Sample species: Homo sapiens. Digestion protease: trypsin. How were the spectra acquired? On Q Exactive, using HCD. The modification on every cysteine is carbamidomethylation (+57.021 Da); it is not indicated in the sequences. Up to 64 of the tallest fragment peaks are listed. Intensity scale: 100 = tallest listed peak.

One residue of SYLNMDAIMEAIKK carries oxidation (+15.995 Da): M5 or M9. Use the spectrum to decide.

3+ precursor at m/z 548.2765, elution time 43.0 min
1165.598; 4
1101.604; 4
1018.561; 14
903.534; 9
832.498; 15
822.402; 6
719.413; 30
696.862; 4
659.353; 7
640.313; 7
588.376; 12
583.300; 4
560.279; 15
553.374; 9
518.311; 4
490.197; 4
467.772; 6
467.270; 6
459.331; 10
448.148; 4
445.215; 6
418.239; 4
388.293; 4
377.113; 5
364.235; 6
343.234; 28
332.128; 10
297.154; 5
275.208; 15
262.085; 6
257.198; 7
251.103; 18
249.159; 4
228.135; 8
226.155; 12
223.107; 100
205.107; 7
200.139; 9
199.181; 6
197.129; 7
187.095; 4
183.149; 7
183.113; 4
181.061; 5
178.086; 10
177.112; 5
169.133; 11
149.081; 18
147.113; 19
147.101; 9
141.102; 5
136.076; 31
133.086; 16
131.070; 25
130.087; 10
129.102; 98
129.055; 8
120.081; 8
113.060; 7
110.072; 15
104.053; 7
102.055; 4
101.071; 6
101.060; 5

The fragment evidence, y6+ at 719.413, y7+ at 832.498 and y9+ at 1018.561, agrees with M5 but not with M9. The site of modification is M5; the peptide is SYLNM[+15.9949]DAIMEAIKK.

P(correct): 99%
Explained peaks: {"imm. E": 102.055, "imm. M": 104.053, "y1-H2O+": 129.102, "y1-NH3+": 130.087, "imm. Y": 136.076, "y1+": 147.113, "internal-LN-CO": 200.139, "a2+": 223.107, "internal-LN": 228.135, "b2+": 251.103, "y2-H2O+": 257.198, "internal-NM[+15.9949]": 262.085, "y2+": 275.208, "internal-MEA": 332.128, "internal-NM[+15.9949]D": 377.113, "y3+": 388.293, "internal-AIME": 445.215, "internal-NM[+15.9949]DA": 448.148, "y4+": 459.331, "internal-LNM[+15.9949]D": 490.197, "y10++": 583.300, "y5+": 588.376, "y12++": 696.862, "y6+": 719.413, "y7+": 832.498, "y8+": 903.534, "y9+": 1018.561, "y10-CH4SO+": 1101.604, "y10+": 1165.598}